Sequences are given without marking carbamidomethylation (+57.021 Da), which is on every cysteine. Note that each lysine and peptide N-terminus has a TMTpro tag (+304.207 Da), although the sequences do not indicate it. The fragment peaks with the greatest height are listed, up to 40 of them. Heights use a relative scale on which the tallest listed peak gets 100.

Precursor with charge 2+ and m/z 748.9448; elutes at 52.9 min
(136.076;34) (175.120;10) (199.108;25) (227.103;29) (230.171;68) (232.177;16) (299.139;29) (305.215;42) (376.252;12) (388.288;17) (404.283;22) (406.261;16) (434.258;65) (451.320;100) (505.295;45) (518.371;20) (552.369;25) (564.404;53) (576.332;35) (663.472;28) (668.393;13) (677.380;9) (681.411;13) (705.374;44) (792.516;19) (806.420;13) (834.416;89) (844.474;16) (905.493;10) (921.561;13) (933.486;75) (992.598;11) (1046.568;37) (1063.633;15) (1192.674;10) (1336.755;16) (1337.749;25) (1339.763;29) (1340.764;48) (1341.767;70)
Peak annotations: 305.215 [whole tag] | 406.261 [a1] | 434.258 [b1] | 451.320 [y1] | 505.295 [b2] | 564.404 [y2] | 576.332 [b3] | 663.472 [y3] | 677.380 [a4] | 705.374 [b4] | 792.516 [y4] | 806.420 [a5] | 834.416 [b5] | 905.493 [a6] | 921.561 [y5] | 933.486 [b6] | 992.598 [y6] | 1046.568 [b7] | 1063.633 [y7]
Candidate: EAAEEVLK
Confidence: confident, 99%
Modified residues: only the fixed ones; Calculated monoisotopic mass: 1495.8743 Da; Matched intensity: 57%; Bonds covered: 7 of 7; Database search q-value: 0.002; Neutral mass: 1495.875 Da

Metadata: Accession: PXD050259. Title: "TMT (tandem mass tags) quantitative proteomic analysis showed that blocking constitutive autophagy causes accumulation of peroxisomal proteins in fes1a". Organism: Arabidopsis thaliana. The study asks how autophagy contributes to acquired thermotolerance in Arabidopsis lacking the HSP70 co-chaperone FES1a. atg7 and atg7 fes1a seedlings were heat-acclimated, exposed to lethal heat stress and allowed to recover for 24 h, with unstressed seedlings as controls, in three biological replicates. Proteomes were compared by TMT quantitative proteomics. The sample: material: seedlings; medium: MS solid medium. Enzyme used for proteolysis: trypsin. The peptide ions were fragmented by HCD; the mass spectrometer was Q Exactive HF.